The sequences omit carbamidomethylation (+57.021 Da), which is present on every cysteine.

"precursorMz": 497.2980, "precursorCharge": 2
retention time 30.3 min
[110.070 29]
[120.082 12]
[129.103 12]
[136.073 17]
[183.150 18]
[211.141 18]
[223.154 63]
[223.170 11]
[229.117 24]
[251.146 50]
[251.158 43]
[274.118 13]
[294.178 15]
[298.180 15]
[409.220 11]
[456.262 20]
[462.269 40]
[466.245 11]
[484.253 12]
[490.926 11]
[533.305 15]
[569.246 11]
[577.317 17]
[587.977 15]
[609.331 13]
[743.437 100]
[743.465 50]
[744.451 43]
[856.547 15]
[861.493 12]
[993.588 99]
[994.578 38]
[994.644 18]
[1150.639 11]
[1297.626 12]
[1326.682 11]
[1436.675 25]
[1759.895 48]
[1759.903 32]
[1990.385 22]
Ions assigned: 533.31 [y4] | 743.44 [y6 +PI] | 251.15 [b2 +HL] | 129.10 [y1-H2O] | 223.15 [a2] | 993.59 [prec] | 484.25 [PISW internal] | 110.07 [Imm-H]
Sequence: HLPISWIK - likely

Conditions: Sample origin: Schistosoma haematobium. Recorded for this sample: strain: Egyptian strain. Digestion was done with trypsin. Note that the instrument was TripleTOF 5600.